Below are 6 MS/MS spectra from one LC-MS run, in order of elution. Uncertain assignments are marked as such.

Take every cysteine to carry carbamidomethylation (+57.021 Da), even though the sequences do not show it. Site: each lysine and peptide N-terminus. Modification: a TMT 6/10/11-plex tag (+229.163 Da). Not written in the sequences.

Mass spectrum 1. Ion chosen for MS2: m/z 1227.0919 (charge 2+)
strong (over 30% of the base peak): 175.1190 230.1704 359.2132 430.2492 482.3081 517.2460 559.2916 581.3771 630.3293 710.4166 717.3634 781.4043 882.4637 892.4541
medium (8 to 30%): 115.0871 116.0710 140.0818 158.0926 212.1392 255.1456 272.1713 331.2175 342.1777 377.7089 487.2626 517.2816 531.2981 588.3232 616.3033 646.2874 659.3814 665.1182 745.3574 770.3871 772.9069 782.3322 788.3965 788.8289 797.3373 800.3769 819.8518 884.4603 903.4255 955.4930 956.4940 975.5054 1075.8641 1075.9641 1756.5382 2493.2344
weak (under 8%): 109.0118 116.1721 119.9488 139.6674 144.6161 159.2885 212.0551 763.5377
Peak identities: b1 359.21 | intact tag 230.17 | b3 559.29 | y7 892.45 | b5 717.36 | b2 430.25 | y1 175.12 | b4 630.33 | a3 531.30 | y18-17^2 903.43 | b6-18 770.39 | y4 487.26 | a1 331.22 | y1-17 158.09 | y3-17 342.18 | y5 616.30 | b6 788.40
Ranking: {"EAEASATTAQAGGADYLEQPSR via the M+1 peak": "85%"}
Mods: only the fixed ones
Bond coverage: 10 of 21
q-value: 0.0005
Protein match: Ubiquitin carboxyl-terminal hydrolase 25 (Usp25, P57080)
Taxon: Mus musculus

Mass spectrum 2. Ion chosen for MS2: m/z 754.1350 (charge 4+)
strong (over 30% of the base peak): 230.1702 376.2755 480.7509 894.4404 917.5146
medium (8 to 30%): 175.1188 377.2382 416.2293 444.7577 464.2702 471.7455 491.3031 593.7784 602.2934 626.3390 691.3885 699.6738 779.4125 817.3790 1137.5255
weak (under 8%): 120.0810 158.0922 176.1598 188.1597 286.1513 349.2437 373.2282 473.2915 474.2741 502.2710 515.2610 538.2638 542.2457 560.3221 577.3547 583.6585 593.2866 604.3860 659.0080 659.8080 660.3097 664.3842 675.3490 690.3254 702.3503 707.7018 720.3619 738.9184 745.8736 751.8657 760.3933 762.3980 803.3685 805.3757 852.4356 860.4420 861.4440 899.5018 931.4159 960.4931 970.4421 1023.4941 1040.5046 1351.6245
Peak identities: y6 917.51 | intact tag 230.17 | y1 376.28 | b6 894.44 | b8 1137.53 | b5 779.41 | b14^3 699.67 | b1 377.24 | y12^3 626.34 | y2 491.30 | b2 464.27 | b3 577.35 | int DSK 560.32 | a1 349.24 | int DSKD 675.35 | y9^2 738.92 | Imm-F 120.08 | b4 664.38 | y3 604.39 | y2-18 473.29 | b14-17^2 1040.50 | y6-18 899.50 | y2-17 474.27 | int ER 286.15 | int PESLD 542.25
Ranking: {"FSLSDDQN[Deamidated]ERDSKDPESLDK": "70%", "FSLSDDQ[Deamidated]NERDSKDPESLDK": "30%"}
Localization is not certain.
Protein match: Microtubule-associated protein (Map4, A0A0G2JFH2)
Taxon: Mus musculus

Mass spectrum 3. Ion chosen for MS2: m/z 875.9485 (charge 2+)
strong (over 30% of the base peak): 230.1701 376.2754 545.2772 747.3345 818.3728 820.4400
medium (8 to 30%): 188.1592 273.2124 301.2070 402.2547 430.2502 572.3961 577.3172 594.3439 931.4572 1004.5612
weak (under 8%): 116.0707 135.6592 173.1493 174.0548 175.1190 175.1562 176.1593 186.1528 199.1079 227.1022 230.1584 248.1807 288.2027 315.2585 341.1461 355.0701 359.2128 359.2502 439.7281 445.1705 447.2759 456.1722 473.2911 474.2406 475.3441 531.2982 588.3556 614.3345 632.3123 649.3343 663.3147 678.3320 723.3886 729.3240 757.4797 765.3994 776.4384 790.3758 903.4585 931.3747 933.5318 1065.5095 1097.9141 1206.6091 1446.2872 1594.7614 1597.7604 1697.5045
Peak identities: intact tag 230.17 | y4 820.44 | b5 747.33 | b6 818.37 | y1 376.28 | b3 545.28 | b7 931.46 | y2-17 577.32 | b1 301.21 | b2 430.25 | y2 594.34 | a1 273.21 | y6 1004.56 | a2 402.25 | int PE 227.10 | a7 903.46 | y5 933.53 | int PE-28 199.11 | y8 1206.61 | b4 632.31 | a6 790.38 | y3 723.39 | b5-18 729.32 | int PEW[Dioxidation] 445.17 | y1-17 359.25
Ranking: {"AEDSDAIPEW[Dioxidation]K": "90%"}
Mods: dioxidation on W10
Precursor mass error: -0.1 ppm
Bond coverage: 10 of 10
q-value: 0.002
Protein match: Ankyrin-1 (Ank1, Q02357)
Taxon: Mus musculus

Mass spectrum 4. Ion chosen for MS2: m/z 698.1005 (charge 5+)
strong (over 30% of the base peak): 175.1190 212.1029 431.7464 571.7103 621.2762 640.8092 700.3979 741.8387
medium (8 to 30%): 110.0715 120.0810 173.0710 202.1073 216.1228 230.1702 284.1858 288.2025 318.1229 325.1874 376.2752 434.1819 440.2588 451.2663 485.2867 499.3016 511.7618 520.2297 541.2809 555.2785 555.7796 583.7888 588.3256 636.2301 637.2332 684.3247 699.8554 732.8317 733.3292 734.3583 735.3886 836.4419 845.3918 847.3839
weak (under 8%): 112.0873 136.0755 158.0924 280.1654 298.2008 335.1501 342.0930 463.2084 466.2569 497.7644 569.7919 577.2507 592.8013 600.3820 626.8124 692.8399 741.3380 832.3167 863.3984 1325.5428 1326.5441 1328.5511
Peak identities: b9^2 741.84 | b3^2 431.75 | y5 621.28 | y1 175.12 | int PN 212.10 | b7^2 640.81 | y4 520.23 | b6^2 583.79 | intact tag 230.17 | b4^2 511.76 | b9-17^2 733.33 | b11^2 847.38 | Imm-F 120.08 | b9-18^2 732.83 | b5^2 isotope 555.78 | y2-17 318.12 | int PNL 325.19 | b5^2 555.28 | b8^2 684.32 | y7-18 845.39 | y6 734.36 | y1-17 158.09 | Imm-R-17 112.09 | y2 335.15 | y7 863.40 | y3 463.21
Ranking: {"KCDCSGNSDPNLIFEDCDEITGQCR, carrying a calcium ion in place of two protons (+37.947 Da) at an undetermined site": "90%"}
Protein match: Laminin subunit alpha-4 (Lama4, P97927)
Taxon: Mus musculus

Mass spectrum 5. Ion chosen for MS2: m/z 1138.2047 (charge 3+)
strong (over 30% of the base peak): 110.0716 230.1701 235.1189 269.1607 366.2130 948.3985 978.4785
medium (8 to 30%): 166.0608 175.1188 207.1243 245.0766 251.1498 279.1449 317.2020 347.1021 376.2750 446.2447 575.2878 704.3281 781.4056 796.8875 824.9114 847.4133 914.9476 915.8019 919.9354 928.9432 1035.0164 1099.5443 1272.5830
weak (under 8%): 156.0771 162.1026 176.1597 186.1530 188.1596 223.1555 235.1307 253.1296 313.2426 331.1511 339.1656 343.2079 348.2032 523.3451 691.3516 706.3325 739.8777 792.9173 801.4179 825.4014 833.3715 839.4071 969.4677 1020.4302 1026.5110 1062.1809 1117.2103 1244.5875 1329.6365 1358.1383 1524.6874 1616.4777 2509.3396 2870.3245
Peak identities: int PH 235.12 | Imm-H 110.07 | y2 269.16 | intact tag 230.17 | b6 948.40 | y3 366.21 | b13^2 978.48 | b10^2 796.89 | b12^2 928.94 | int PH-28 207.12 | y2-18 251.15 | b15^2 1099.54 | b2 446.24 | b12-18^2 919.94 | b11^2 847.41 | b14^2 1035.02 | b3 575.29 | b4 704.33 | int ED 245.08 | b1 317.20 | b18^2 1272.58 | int CEG 347.10 | y3-18 348.20 | b13-18^2 969.47 | b5 833.37 | b14-17^2 1026.51 | y7-64 691.35
Ranking: {"SEEEEDATKDTYVIECEGIGM[Oxidation]ANPHL via the M+1 peak": "98%"}
Mods: oxidation on M21
Bond coverage: 15 of 25
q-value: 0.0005
Protein match: RNA 3'-terminal phosphate cyclase (RtcA, Q9D7H3)
Taxon: Mus musculus

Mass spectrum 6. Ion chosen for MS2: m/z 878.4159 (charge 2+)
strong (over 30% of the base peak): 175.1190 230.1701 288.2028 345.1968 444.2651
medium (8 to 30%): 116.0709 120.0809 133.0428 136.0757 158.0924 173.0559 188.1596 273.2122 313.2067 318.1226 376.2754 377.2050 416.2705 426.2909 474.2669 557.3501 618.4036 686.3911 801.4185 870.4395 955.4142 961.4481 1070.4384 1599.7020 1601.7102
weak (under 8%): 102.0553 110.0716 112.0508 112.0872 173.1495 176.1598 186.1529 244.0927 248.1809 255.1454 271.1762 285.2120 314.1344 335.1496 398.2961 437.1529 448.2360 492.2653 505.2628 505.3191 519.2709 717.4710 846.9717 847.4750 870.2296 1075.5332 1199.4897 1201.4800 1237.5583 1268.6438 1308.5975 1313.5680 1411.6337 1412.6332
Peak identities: b1 345.20 | intact tag 230.17 | y1 175.12 | b2 444.27 | y7 955.41 | b3 557.35 | a2 416.27 | b4 686.39 | y1-17 158.09 | b5 801.42 | b6 961.45 | y2-17 318.12 | Imm-C(cam) 133.04 | y8 1070.44 | y11 isotope 1412.63 | Imm-R-17 112.09 | b9 1308.60 | Imm-E 102.06 | y2 335.15 | y11 1411.63 | y3 448.24 | b8 1237.56 | int CLM[Dioxidation] 437.15 | y9 1199.49 | y4 519.27
Ranking: {"DVIEDCLM[Dioxidation]ALCR": "90%"}
Mods: dioxidation on M8
Precursor mass error: -1.8 ppm
Bond coverage: 10 of 11
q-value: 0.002
Protein match: Ryanodine receptor 1 (Ryr1, E9PZQ0)
Taxon: Mus musculus

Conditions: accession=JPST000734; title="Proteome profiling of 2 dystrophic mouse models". Derived from Mus musculus. Sample details: strain: C57BL/6 background; material: tibialis anterior muscle; health: mixed: healthy and Duchenne muscular dystrophy models; time: 16 weeks of age; multiplexed genotypes: wild type, mdx, mdx52 (3 mice each); fraction: IEF fraction 11. Enzyme used for proteolysis: trypsin. Spectra from Q Exactive, fragmentation method HCD.